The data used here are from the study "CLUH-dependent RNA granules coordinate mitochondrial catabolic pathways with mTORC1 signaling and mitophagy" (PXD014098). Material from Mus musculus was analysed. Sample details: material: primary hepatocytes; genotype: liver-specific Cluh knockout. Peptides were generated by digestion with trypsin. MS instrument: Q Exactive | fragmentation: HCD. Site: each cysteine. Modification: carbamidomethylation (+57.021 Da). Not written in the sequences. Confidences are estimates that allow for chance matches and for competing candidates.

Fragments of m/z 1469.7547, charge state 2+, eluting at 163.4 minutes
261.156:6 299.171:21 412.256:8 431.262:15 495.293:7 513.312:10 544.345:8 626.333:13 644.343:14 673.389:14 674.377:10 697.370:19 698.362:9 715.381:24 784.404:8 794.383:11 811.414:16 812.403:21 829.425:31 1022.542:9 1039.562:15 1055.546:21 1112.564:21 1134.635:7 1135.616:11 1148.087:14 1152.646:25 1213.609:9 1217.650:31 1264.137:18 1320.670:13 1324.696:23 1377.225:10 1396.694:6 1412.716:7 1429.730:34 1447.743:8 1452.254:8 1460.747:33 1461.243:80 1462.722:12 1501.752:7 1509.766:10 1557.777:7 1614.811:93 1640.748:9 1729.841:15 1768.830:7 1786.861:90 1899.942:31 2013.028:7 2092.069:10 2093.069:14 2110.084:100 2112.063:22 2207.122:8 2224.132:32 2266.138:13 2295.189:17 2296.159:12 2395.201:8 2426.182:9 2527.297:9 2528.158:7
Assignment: GQILTMANPIIGN[+0.9840]GGAPDTTARDELGLNK (99%)
Theoretical neutral mass: 2937.4866 Da
Mass error: +2.8 ppm
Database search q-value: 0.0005
Protein match: Carbamoyl-phosphate synthase [ammonia], mitochondrial (Cps1, Q8C196)
Protein's organism: Mus musculus
Neutral mass: 2937.495 Da
Residues whose order the peaks leave open: G1-Q2, G15-A16, P17-D18, T19-D23, G26-L27
Ions assigned: [(261.156, "y2"), (431.262, "y4"), (544.345, "y5"), (673.389, "y6"), (1217.650, "y11"), (1429.730, "y13"), (1557.777, "y15"), (1614.811, "y16"), (1729.841, "y17"), (1786.861, "y18"), (1899.942, "y19"), (2013.028, "y20"), (2110.084, "y21"), (1055.546, "y21++"), (2224.132, "y22"), (1112.564, "y22++"), (1148.087, "y23++"), (2426.182, "y24"), (1213.609, "y24++"), (1264.137, "y25++"), (1320.670, "y26++"), (1377.225, "y27++"), (299.171, "b3"), (412.256, "b4"), (644.343, "b6"), (715.381, "b7"), (829.425, "b8"), (1039.562, "b10"), (1152.646, "b11"), (1324.696, "b13"), (1509.766, "b16"), (2266.138, "b23"), (1396.694, "b28++"), (1412.716, "y13-NH3"), (1768.830, "y18-H2O"), (2092.069, "y21-H2O"), (2093.069, "y21-NH3"), (495.293, "b5-H2O"), (626.333, "b6-H2O"), (697.370, "b7-H2O"), (698.362, "b7-NH3"), (811.414, "b8-H2O"), (812.403, "b8-NH3"), (1022.542, "b10-NH3"), (1134.635, "b11-H2O"), (1135.616, "b11-NH3"), (1460.747, "p-H2O++"), (1461.243, "p-NH3++")]